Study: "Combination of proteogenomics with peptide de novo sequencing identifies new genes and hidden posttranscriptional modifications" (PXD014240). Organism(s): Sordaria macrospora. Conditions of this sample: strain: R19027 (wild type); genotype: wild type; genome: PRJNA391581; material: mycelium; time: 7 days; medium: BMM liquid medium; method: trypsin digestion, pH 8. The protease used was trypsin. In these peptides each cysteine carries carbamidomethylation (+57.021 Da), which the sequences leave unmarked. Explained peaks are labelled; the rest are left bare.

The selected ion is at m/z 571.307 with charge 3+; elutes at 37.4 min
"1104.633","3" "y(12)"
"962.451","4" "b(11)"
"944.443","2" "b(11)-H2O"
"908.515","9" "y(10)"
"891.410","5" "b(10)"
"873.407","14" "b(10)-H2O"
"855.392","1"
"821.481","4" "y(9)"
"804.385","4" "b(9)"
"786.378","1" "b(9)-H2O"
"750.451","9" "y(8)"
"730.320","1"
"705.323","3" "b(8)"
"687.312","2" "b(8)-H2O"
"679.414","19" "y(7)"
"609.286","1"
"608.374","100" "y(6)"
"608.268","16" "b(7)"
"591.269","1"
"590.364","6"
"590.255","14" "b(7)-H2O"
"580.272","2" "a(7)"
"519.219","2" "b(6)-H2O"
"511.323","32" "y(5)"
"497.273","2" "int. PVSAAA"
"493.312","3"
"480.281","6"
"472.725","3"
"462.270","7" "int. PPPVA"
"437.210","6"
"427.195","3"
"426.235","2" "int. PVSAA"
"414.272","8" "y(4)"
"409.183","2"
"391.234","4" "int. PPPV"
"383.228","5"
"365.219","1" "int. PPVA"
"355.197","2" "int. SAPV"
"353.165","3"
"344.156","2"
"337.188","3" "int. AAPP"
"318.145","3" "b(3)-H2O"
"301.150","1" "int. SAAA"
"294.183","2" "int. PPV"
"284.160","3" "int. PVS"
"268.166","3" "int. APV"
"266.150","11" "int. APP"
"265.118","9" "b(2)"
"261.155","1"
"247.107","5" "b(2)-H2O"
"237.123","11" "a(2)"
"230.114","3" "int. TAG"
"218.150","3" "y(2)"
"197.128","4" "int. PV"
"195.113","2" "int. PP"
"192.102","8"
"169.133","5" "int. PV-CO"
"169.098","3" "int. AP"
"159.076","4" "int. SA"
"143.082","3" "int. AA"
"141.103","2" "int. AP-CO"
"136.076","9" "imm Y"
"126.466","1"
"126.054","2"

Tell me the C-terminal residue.
K = lysine.

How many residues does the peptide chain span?
The peptide has 19 residues.

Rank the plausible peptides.
YTAGGSAPVSAAAPPPVAK [99%]